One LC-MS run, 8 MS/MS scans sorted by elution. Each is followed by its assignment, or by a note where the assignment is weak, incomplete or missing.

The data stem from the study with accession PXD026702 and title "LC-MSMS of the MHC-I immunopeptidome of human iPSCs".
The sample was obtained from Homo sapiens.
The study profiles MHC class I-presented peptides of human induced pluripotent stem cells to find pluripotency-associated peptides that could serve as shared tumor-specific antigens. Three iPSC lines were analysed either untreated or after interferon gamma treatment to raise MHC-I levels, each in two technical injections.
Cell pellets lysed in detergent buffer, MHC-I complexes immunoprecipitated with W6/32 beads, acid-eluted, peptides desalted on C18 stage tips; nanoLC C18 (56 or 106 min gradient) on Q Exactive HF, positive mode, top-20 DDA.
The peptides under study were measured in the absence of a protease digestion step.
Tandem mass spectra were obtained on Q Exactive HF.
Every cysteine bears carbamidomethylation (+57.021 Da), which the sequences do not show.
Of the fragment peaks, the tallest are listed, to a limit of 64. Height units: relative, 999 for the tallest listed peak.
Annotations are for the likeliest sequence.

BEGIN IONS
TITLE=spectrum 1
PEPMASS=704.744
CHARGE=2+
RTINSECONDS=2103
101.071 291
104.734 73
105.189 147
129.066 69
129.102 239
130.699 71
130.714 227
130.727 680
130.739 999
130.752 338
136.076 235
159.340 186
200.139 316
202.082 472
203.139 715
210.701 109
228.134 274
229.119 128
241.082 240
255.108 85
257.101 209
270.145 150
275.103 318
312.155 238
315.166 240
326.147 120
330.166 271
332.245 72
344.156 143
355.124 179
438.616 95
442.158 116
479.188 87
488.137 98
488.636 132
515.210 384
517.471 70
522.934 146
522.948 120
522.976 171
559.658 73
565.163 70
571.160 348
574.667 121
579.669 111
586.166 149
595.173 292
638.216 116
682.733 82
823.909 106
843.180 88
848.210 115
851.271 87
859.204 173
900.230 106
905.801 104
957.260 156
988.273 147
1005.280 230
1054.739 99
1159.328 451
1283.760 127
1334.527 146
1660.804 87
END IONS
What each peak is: none
Interpretation: not identified
Precursor neutral mass: 1407.473 Da

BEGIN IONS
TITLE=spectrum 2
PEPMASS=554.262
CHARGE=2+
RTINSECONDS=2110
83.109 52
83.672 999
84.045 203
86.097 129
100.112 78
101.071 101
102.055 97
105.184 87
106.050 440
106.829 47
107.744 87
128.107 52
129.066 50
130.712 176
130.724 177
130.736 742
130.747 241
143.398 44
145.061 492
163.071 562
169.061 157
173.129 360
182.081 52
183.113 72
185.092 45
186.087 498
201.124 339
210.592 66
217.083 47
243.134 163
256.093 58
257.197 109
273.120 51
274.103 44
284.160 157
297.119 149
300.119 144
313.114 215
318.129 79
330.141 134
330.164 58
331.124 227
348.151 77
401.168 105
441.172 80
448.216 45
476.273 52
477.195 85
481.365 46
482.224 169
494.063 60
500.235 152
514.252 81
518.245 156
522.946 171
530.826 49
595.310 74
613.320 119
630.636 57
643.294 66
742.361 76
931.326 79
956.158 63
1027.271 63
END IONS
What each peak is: 106.050 y1, 163.071 y2, 348.151 y4, 477.195 y5, 201.124 b2, 518.245 b5, 145.061 y2-H2O, 273.120 y3-H2O, 274.103 y3-NH3, 330.141 y4-H2O, 331.124 y4-NH3, 183.113 b2-H2O, 284.160 b3-H2O, 500.235 b5-H2O, 613.320 b6-H2O, 742.361 b7-H2O, 173.129 a2, 300.119 int TSE-H2O, 318.129 int TSE, 330.164 int SEL, 84.045 E-H2O immonium, 86.097 L/I immonium, 101.071 Q immonium, 102.055 E immonium
Interpretation: VTTSELEGQGS
Reliability: 0.99
Modifications: none
Precursor neutral mass: 1106.509 Da

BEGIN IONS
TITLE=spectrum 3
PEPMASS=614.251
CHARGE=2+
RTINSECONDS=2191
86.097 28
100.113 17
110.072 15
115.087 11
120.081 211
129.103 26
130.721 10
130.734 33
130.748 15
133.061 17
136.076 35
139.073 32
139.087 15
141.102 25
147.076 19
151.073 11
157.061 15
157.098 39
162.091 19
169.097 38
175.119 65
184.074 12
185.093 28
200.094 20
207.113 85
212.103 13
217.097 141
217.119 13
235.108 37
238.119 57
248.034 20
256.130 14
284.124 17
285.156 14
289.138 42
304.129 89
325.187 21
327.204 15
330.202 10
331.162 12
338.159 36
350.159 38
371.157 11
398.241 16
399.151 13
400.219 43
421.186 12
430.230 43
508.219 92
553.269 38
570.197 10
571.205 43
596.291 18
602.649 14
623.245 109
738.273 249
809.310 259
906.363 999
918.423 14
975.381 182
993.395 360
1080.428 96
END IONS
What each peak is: 175.119 y1, 421.186 y3, 508.219 y4, 623.245 y5, 738.273 y6, 809.310 y7, 906.363 y8, 993.395 y9, 1080.428 y10, 235.108 b2, 975.381 y9-H2O, 217.097 b2-H2O, 304.129 b3-H2O, 207.113 a2, 141.102 int PA-CO, 157.098 int SP-CO, 169.097 int PA, 185.093 int SP, 238.119 int SPA-H2O, 256.130 int SPA, 284.124 int PAD, 371.157 int SPAD, 399.151 int PADD, 120.081 F immonium
Interpretation: FSSPADDSMDR
Reliability: 0.99
Modifications: none
Precursor neutral mass: 1226.487 Da

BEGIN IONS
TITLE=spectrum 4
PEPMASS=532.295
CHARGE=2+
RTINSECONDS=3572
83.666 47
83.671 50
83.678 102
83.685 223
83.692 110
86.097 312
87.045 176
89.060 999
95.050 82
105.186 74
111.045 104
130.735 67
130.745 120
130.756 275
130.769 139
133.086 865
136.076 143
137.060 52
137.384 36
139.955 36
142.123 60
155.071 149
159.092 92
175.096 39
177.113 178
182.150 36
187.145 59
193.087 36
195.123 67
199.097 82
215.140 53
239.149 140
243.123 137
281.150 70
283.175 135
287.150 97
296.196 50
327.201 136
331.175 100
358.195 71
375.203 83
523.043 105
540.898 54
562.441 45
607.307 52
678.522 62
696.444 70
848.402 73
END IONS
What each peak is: none
Interpretation: unknown
Precursor neutral mass: 1062.575 Da

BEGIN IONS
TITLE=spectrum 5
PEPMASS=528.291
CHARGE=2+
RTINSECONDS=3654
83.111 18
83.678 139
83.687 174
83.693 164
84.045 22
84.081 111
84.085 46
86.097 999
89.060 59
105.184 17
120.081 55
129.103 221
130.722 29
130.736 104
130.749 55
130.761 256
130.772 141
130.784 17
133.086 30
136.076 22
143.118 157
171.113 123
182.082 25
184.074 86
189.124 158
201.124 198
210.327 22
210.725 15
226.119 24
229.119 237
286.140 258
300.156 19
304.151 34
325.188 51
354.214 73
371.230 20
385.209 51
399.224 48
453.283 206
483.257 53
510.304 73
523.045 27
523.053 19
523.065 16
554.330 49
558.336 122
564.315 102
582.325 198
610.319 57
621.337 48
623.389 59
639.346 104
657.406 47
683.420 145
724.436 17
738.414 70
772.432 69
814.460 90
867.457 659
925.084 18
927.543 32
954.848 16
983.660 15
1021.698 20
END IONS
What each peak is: none
Interpretation: unknown
Precursor neutral mass: 1054.567 Da

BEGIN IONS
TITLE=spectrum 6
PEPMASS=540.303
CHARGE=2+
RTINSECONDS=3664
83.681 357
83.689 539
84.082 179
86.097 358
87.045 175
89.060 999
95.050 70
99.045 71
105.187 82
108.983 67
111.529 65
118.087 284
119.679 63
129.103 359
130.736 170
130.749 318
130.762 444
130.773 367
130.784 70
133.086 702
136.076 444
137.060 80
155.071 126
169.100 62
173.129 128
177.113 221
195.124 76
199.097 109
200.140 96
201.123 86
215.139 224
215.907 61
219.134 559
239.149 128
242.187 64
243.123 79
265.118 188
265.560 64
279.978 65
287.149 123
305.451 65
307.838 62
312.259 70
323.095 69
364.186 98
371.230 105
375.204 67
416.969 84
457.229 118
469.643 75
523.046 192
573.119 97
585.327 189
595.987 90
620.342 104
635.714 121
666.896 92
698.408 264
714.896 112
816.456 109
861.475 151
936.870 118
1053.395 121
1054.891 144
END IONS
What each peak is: 118.087 y1, 219.134 y2, 242.187 b2, 371.230 b3, 585.327 b5, 698.408 b6, 861.475 b7, 201.123 y2-H2O, 364.186 y3-H2O, 457.229 int EVDI, 84.082 K-NH3 immonium, 86.097 L/I immonium, 136.076 Y immonium
Interpretation: IKEVDIYTV
Reliability: 0.95
Modifications: none
Precursor neutral mass: 1078.591 Da

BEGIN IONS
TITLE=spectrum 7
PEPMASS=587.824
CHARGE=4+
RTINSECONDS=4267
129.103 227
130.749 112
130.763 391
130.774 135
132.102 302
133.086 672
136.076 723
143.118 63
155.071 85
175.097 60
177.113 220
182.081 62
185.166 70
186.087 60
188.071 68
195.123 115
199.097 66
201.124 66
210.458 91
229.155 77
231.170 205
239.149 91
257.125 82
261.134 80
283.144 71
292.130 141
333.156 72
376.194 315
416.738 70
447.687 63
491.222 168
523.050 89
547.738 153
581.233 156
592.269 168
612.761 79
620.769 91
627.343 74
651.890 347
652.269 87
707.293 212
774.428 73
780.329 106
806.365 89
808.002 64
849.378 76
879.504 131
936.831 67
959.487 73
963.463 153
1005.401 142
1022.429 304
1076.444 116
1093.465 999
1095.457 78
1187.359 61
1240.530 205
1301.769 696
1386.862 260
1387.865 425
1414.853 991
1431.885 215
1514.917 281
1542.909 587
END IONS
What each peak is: 376.194 y4, 491.222 y5, 592.269 y6, 707.293 y7, 806.365 y8, 1301.769 b12, 1414.853 b13, 1542.909 b14, 129.103 a2, 1386.862 a13, 1514.917 a14, 136.076 Y immonium, 1387.865 a13 iso1
Interpretation: VGIRSSYIRVLGIQVDTDGSGR
Reliability: 0.90
Modifications: none
Precursor neutral mass: 2347.267 Da
Further peaks fit a co-eluting peptide: AQHDEAQQNAFYQVL, charge 3, m/z 587.95; its peaks: 132.102 y1, 231.170 y2, 581.233 b5, 652.269 b6, 780.329 b7, 1022.429 b9, 1093.465 b10, 1240.530 b11

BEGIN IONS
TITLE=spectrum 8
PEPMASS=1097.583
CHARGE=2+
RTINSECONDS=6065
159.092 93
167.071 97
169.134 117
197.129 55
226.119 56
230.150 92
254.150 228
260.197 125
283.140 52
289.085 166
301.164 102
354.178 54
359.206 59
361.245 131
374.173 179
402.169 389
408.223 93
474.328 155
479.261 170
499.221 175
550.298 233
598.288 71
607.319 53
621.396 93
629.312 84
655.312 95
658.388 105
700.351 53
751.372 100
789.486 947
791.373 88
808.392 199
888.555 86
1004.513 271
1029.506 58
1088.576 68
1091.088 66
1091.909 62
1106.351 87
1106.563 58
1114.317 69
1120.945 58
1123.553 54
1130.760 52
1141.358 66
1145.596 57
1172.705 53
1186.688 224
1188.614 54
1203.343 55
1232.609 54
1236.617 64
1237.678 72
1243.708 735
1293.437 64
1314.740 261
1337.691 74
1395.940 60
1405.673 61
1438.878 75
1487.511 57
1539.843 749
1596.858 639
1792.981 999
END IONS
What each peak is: none
Interpretation: no reliable match
Precursor neutral mass: 2193.151 Da